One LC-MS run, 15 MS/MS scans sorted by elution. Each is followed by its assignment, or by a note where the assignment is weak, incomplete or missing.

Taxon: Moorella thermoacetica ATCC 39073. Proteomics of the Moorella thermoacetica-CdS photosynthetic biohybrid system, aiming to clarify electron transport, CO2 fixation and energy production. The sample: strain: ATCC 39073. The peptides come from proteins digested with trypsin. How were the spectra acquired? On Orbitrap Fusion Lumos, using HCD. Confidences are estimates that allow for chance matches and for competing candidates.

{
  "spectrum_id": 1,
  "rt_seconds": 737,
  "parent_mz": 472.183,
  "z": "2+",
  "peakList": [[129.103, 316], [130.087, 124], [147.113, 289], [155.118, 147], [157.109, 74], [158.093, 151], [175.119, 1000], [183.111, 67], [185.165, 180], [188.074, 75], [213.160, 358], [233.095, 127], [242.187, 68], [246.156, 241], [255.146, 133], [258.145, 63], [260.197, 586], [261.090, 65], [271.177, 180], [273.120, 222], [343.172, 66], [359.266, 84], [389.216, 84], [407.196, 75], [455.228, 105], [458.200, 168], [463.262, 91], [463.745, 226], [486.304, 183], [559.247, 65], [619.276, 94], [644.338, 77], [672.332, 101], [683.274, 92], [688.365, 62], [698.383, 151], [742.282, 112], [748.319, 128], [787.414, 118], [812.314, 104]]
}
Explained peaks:
y1 147.11
y3 407.20
y5 683.27
y6 812.31
b2 261.09
y1-H2O 129.10
y1-NH3 130.09
y2-H2O 258.15
y5-CH4SO 619.28
y6-CH4SO 748.32
a2 233.10
Plausible peptides: {"MEM[+15.9949]EMEK": 0.85}
PTMs: oxidation on M3 | Formula: C36H62N8O15S3 | Intensity explained: 22% | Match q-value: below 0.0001
Likely also present: RADDTLPR, charge 2, m/z 472.25; its peaks: y1 175.12, b3 343.17, b4 458.20, y4 486.30, b5 559.25, b6 672.33

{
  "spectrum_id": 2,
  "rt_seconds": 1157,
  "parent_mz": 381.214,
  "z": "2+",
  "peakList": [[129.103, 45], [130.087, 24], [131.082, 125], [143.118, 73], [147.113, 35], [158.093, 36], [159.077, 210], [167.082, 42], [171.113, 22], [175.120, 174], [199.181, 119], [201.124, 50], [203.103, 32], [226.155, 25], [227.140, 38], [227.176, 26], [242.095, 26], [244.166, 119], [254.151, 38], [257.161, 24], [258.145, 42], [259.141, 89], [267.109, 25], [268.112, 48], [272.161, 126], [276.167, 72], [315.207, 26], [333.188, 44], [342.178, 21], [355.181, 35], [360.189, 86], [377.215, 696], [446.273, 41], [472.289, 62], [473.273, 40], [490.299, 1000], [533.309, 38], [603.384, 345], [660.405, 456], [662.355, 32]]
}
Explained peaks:
y1 147.11
y2 244.17
y3 315.21
y5 533.31
y6 662.36
y1-H2O 129.10
y1-NH3 130.09
y2-H2O 226.16
y2-NH3 227.14
a2 201.12
a3 272.16
Plausible peptides: {"VEAFAPK": 0.90}
PTMs: none | Formula: C36H56N8O10 | Intensity explained: 12% | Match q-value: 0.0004
Likely also present: TGLITTR, charge 2, m/z 381.23; its peaks: b2 159.08, y1 175.12, y2 276.17, y3 377.22, y4 490.30, y5 603.38, y6 660.41

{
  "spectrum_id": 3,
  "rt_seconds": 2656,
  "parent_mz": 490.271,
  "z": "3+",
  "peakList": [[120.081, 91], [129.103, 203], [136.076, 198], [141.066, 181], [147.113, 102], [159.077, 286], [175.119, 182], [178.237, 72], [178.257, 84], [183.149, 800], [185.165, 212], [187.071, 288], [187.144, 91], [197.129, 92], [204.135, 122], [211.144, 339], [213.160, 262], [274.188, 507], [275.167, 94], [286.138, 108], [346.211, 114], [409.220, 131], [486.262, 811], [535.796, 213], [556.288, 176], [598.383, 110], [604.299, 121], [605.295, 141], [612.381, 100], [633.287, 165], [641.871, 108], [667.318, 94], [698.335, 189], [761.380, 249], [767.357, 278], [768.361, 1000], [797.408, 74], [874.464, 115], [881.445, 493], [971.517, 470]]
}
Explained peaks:
y1 175.12
y2 274.19
y5 633.29
y6 761.38
y7 874.46
y8 971.52
y8 2+ 486.26
y9 2+ 535.80
y11 2+ 641.87
b2 187.07
b3 286.14
a2 159.08
int. PLKEDD 698.34
Plausible peptides: {"GEVLVPLKEDDVR": 0.99}
PTMs: none | Formula: C64H109N17O22 | Intensity explained: 39% | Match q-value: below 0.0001

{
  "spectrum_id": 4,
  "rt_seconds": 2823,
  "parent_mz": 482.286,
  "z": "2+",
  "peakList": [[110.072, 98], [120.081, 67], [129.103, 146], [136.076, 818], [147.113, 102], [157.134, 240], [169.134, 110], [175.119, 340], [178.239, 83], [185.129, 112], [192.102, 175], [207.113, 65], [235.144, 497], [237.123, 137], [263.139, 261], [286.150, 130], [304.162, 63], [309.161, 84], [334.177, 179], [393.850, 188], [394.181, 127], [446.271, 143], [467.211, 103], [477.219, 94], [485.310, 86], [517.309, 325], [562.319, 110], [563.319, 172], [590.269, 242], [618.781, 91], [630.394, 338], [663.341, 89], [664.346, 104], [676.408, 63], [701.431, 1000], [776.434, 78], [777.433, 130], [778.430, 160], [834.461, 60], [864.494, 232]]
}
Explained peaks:
y1 175.12
y4 446.27
y5 517.31
y6 630.39
y7 701.43
y8 864.49
b2 263.14
b3 334.18
a2 235.14
int. AL-CO 157.13
int. AL 185.13
imm Y 136.08
Plausible peptides: {"VYALATGLR": 0.99}
PTMs: none | Formula: C44H74N12O12 | Intensity explained: 59% | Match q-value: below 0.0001

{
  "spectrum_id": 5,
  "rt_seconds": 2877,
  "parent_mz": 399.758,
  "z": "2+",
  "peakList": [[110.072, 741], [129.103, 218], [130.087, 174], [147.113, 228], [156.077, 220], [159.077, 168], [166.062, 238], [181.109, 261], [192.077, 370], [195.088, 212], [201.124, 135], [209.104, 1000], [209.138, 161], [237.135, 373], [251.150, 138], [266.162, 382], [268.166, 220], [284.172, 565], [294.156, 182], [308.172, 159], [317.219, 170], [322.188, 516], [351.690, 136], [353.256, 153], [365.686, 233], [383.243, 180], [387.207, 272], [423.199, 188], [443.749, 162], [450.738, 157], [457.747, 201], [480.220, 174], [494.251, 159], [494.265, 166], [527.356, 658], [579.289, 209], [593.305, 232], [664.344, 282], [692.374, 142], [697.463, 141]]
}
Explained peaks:
y1 147.11
y3 317.22
y5 527.36
y7 697.46
b2 159.08
y1-H2O 129.10
y1-NH3 130.09
Plausible peptides: {"TGLPLGIK": 0.90}
PTMs: none | Formula: C37H67N9O10 | Intensity explained: 16% | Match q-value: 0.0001

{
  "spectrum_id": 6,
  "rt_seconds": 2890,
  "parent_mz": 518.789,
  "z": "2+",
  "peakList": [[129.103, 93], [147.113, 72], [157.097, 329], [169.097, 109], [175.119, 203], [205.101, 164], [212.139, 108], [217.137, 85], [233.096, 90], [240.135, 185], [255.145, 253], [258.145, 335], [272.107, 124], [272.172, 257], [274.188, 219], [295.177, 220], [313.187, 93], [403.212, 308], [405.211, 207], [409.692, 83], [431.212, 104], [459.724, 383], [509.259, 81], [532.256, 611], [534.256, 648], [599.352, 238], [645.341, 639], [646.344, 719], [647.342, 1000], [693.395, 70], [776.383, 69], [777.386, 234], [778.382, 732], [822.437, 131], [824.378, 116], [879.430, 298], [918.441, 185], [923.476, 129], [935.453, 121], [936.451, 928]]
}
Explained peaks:
y1 175.12
y5 693.40
y6 822.44
y7 923.48
y6-NH3 2+ 403.21
Plausible peptides: {"ITEYLIER": 0.90}
PTMs: none | Formula: C47H77N11O15 | Intensity explained: 8% | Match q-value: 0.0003
Likely also present: VGTMIEMPR, charge 2, m/z 517.26; its peaks: b2 157.10, b3 258.15, y2 272.17, y4 532.26, y5 645.34, y6 776.38

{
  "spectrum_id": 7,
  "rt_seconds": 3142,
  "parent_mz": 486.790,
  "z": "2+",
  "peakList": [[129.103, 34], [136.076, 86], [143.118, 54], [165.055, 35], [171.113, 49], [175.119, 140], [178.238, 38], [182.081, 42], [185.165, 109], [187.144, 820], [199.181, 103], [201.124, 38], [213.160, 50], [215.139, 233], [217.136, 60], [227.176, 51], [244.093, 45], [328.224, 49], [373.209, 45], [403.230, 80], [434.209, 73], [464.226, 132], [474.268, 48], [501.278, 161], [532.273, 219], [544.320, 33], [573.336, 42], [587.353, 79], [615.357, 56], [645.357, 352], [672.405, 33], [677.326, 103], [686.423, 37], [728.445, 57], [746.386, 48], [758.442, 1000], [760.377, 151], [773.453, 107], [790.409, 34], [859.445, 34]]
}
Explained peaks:
y1 175.12
y3 403.23
y4 532.27
y5 645.36
y6 758.44
b2 215.14
b3 328.22
a2 187.14
int. IL-CO 199.18
int. IL 227.18
Plausible peptides: {"TILLEVER": 0.99}
PTMs: none | Formula: C43H77N11O14 | Intensity explained: 61% | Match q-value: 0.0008

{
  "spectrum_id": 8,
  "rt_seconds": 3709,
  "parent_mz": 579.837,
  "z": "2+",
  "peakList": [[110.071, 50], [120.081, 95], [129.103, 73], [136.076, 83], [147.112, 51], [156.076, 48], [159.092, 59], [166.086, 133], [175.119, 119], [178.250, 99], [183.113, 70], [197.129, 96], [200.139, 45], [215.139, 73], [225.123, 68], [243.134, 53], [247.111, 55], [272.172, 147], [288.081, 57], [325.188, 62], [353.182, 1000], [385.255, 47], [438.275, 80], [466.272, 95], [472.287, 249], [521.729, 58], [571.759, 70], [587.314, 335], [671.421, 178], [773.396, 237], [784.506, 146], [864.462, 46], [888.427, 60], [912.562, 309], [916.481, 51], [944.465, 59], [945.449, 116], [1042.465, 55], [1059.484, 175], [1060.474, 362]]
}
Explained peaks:
y1 175.12
y7 671.42
y8 784.51
y10 912.56
b2 247.11
b2-CH4SO 183.11
Plausible peptides: {"VM[+15.9949]GALGAALLAR": 0.90}
PTMs: oxidation on M2 | Formula: C50H91N15O14S | Intensity explained: 17% | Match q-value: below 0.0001

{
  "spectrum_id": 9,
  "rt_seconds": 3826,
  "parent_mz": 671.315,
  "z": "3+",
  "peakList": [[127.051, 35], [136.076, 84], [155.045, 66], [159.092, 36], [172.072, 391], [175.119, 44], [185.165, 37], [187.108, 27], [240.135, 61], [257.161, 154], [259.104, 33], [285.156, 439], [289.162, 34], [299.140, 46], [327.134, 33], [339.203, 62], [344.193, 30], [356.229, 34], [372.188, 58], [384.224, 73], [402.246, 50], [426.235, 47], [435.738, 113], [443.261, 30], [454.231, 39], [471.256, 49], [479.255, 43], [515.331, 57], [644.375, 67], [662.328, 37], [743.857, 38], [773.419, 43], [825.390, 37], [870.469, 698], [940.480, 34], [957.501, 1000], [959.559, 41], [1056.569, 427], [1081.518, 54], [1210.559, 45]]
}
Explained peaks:
y10 1081.52
y11 1210.56
y12 2+ 662.33
y13 2+ 743.86
y14 2+ 825.39
imm Y 136.08
Plausible peptides: {"GAAYYYLEGEDSKGDFVK": 0.90}
PTMs: none | Formula: C92H130N20O31 | Intensity explained: 6% | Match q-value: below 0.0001
Likely also present: GNIVSPEEIINR, charge 2, m/z 670.86; its peaks: b2 172.07, y1 175.12, b3 285.16, y2 289.16, b4 384.22, y3 402.25, b5 471.26, y4 515.33, y5 644.38, y6 773.42, y7 870.47, y8 957.50, y9 1056.57

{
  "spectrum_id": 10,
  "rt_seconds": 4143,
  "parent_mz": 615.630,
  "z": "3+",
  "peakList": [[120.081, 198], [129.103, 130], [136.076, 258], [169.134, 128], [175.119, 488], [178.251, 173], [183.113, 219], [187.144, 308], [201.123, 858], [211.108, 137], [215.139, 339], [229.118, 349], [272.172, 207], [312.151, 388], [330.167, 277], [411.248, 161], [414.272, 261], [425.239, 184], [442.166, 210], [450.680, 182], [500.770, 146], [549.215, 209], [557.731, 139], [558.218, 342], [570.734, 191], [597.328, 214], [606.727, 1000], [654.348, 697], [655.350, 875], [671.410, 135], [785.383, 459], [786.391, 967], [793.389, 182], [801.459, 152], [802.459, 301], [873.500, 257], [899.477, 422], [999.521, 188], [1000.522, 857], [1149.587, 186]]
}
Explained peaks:
y1 175.12
y2 272.17
y9 1149.59
y14 2+ 793.39
imm F 120.08
imm Y 136.08
Plausible peptides: {"QMAGGNHPDFYLLEPR": 0.90}
PTMs: none | Formula: C82H121N23O24S | Intensity explained: 11% | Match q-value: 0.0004

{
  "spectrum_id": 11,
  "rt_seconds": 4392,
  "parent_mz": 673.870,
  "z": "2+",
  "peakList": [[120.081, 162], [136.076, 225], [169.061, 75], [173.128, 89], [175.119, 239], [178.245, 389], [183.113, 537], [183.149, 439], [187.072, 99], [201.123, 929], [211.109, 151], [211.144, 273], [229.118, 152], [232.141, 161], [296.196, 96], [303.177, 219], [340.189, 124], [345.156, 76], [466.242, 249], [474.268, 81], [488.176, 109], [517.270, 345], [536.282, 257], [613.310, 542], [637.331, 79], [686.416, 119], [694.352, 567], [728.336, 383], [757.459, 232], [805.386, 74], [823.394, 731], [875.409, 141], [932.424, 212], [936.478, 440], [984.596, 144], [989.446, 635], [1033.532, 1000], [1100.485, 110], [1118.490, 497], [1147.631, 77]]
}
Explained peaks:
y1 175.12
y4 536.28
y5 637.33
y6 694.35
y7 823.39
y8 936.48
y9 1033.53
y9 2+ 517.27
b2 201.12
y7-H2O 805.39
b2-H2O 183.11
b3-H2O 296.20
a2 173.13
int. EG-H2O 169.06
int. LP-CO 183.15
int. EG 187.07
int. LP 211.14
int. PLE 340.19
imm Y 136.08
Plausible peptides: {"LSLPLEGTPYTR": 0.99}
PTMs: none | Formula: C61H99N15O19 | Intensity explained: 58% | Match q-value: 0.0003
Likely also present: EVEGGFDFYAGR, charge 2, m/z 673.80; its peaks: b2 229.12, y2 232.14, y3 303.18, y4 466.24, y5 613.31, y6 728.34, y7 875.41, y8 932.42, y9 989.45, y10 1118.49

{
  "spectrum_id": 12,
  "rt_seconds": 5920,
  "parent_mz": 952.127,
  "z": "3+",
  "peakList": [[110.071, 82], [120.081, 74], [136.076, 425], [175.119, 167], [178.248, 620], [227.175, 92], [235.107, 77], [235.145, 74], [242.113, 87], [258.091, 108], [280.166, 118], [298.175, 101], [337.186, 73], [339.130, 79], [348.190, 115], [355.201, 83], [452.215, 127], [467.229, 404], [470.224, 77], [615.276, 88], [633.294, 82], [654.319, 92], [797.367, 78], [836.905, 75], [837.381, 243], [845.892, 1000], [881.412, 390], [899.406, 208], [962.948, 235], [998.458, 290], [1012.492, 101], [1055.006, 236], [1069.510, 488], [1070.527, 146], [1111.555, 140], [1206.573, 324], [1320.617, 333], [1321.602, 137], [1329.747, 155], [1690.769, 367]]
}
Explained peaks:
y1 175.12
y5 654.32
y7 899.41
y8 1012.49
y9 1069.51
y10 1206.57
y11 1320.62
y13 2+ 797.37
y14 1690.77
y14 2+ 845.89
y15 2+ 881.41
y16 2+ 962.95
y17 2+ 998.46
y18 2+ 1055.01
y19 2+ 1111.56
b6 633.29
y14-NH3 2+ 837.38
b6-H2O 615.28
int. LI 227.18
int. AY 235.11
int. GPS 242.11
int. PC[+57.0215] 258.09
int. PSL-H2O 280.17
int. PSL 298.18
int. IAY 348.19
int. GPSL 355.20
imm H 110.07
imm Y 136.08
Plausible peptides: {"YDGPSLIIAYAPC[+57.0215]INHGINMTYSQR": 0.99}
PTMs: carbamidomethylation on C13 | Formula: C126H192N34O38S2 | Intensity explained: 75% | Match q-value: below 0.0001

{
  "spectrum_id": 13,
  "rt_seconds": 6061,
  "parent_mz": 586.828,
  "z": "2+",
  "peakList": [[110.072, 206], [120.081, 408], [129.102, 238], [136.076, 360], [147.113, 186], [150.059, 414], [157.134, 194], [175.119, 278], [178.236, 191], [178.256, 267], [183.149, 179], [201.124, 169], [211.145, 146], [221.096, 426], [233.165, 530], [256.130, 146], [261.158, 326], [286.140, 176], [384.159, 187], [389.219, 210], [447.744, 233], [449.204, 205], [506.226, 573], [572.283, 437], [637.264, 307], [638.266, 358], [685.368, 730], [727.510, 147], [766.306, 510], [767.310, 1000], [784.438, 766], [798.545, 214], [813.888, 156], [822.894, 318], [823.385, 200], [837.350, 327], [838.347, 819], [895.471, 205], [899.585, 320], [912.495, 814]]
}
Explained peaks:
y1 175.12
y4 572.28
y5 685.37
y6 784.44
y7 912.50
b2 261.16
b3 389.22
y7-NH3 895.47
y7-H2O 2+ 447.74
a2 233.17
imm F 120.08
imm Y 136.08
Plausible peptides: {"FLQVLSYFR": 0.99}
PTMs: none | Formula: C58H85N13O13 | Intensity explained: 38% | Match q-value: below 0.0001

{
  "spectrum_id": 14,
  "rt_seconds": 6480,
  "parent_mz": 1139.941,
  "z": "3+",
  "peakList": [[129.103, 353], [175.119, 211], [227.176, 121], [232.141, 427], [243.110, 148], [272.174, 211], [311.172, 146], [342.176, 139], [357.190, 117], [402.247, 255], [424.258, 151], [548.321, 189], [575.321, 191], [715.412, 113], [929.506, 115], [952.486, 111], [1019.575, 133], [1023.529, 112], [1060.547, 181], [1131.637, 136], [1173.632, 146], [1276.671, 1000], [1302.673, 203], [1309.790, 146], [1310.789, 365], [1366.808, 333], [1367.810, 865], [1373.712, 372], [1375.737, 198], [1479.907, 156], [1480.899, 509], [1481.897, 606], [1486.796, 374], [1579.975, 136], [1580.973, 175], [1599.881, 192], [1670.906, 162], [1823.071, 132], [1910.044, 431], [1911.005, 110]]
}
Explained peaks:
y1 175.12
y4 548.32
y8 952.49
y9 1023.53
y12 1276.67
y13 1375.74
Plausible peptides: {"VLGNSTDVATALLNEFQVAVVPGVAFGAEPYLR": 0.60}
Likely also present: WLGVNQVIGPASLILGLIQER, charge 2, m/z 1138.66; its peaks: b3 357.19, y6 715.41, y12 1309.79, y13 1366.81

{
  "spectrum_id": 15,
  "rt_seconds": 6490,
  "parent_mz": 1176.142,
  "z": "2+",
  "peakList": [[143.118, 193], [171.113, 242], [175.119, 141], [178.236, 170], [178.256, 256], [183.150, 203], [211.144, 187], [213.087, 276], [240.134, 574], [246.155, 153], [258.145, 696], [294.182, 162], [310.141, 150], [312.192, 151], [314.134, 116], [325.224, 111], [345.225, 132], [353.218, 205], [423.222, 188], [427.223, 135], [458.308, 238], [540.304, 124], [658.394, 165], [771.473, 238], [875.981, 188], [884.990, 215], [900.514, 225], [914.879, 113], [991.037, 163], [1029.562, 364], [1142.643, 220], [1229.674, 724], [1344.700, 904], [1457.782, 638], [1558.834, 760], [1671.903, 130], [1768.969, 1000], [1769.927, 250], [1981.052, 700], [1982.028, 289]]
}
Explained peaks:
y1 175.12
y2 246.16
y3 345.23
y4 458.31
y6 658.39
y7 771.47
y8 900.51
y9 1029.56
y10 1142.64
y11 1229.67
y12 1344.70
y13 1457.78
y14 1558.83
y15 1671.90
y16 1768.97
y16 2+ 884.99
y18 1981.05
y18 2+ 991.04
b2 171.11
b3 258.15
y16-H2O 2+ 875.98
b3-H2O 240.13
b4-H2O 353.22
a2 143.12
int. LP-CO 183.15
int. LP 211.14
int. PD 213.09
int. PLT-H2O 294.18
int. PDP 310.14
int. PLT 312.19
int. LPDP 423.22
int. PLTLD 540.30
Plausible peptides: {"GLSLPDPLTLDSLEELAELVAR": 0.99}
PTMs: none | Formula: C104H175N25O36 | Intensity explained: 88% | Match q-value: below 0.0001